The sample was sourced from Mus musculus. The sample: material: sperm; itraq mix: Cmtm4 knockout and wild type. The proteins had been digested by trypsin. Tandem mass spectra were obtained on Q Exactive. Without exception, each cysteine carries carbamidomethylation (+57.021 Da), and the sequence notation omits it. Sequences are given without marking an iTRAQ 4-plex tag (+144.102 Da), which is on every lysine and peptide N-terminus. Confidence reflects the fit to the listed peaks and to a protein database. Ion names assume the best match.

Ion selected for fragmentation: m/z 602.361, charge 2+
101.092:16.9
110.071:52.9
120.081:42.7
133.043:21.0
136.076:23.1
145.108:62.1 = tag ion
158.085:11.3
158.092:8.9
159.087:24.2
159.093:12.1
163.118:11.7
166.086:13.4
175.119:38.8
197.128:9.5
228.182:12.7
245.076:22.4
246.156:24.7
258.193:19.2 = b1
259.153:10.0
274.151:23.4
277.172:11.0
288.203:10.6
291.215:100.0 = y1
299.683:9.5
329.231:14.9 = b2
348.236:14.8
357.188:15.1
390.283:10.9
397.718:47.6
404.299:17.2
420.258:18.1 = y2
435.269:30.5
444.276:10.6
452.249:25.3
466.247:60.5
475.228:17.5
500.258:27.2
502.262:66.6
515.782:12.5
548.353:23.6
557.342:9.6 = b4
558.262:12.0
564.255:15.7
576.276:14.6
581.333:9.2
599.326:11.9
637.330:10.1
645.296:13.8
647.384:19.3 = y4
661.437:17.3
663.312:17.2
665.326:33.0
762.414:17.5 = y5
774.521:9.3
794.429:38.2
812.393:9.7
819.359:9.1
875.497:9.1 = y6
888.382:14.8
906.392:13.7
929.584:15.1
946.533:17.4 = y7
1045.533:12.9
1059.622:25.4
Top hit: LAIDNLEK
Estimated confidence: 99%
Mods: only the fixed ones
Calculated monoisotopic mass: 1202.7114 Da
Cleavages seen: 6 of 7
Protein match: Vesicle transport protein SEC20 (Bnip1, Q6QD59)